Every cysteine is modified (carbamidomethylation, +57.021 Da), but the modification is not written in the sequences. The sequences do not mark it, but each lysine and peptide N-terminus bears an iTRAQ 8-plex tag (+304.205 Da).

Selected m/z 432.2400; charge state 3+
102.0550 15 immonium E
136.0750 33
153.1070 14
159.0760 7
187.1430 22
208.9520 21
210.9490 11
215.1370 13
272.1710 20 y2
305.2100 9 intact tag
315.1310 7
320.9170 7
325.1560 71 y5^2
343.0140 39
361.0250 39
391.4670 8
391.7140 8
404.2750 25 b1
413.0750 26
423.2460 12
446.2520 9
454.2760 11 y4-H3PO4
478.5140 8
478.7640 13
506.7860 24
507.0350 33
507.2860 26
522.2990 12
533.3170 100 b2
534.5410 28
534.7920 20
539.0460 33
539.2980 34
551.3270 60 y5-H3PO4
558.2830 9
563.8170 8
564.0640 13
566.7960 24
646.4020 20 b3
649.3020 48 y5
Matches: {"VELPLS(+79.97)PR": "high"}
Modifications: phosphorylation on S6 | Formula: C48[13C]7H96N14[15N]O18P | Calculated mass: 1293.7001 Da | Precursor error: -1.5 ppm | Matched intensity: 40% | Bond coverage: 4 of 7 | Source protein: Uncharacterized protein (PTTT1_LOCUS4894, A0A8J9RZZ5) | Taxon: Phaeodactylum tricornutum | Neutral mass: 1293.698 Da | Order taken from the database: P4-S6, P7-R8

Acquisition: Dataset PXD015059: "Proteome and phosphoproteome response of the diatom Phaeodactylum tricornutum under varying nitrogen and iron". Biological source: Phaeodactylum tricornutum. Enzymatic digestion was performed using trypsin. Data acquired on LTQ Orbitrap Velos.